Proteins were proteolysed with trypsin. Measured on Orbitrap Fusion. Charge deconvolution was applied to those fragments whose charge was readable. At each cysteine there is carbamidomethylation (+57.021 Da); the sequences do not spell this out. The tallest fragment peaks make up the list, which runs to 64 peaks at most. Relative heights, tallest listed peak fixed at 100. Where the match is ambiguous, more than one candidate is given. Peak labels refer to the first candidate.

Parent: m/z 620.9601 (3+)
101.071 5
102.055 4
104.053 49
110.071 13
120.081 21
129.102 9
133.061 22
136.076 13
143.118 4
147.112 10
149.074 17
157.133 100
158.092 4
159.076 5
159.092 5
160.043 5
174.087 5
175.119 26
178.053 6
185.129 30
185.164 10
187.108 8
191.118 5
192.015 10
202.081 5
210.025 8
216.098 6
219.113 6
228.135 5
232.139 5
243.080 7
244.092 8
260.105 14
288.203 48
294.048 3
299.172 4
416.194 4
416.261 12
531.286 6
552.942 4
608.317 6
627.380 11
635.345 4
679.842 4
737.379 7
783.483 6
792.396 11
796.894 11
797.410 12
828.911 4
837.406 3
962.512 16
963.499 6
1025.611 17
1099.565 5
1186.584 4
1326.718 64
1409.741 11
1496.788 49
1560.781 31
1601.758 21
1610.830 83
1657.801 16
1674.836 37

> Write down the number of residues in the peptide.
17 residues.

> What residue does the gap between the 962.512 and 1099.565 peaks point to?
Spacing 137.053 -> histidine (H), residue mass 137.059.

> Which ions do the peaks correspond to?
175.119 (y1 +R); 232.139 (y2 +G); 416.261 (y4 +AL); 531.286 (y5 +D); 792.396 (y7 +NF); 962.512 (y9 +GI); 1099.565 (y10 +H); 1186.584 (y11 +S); 679.842 (y13²⁺ +TA); 1601.758 (y15 +NE); 260.105 (b2 +MQ); 158.092 (y1-NH3); 243.080 (b2-NH3); 101.071 (imm(Q)); 102.055 (imm(E)); 104.053 (imm(M)); 110.071 (imm(H)); 120.081 (imm(F))

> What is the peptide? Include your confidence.
* MQNETASHGINFDALGR (0.99)

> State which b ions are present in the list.
b2.

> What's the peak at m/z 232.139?
Peak m/z 232.139 -> y2: the last 2 residues (GR), charge 1+.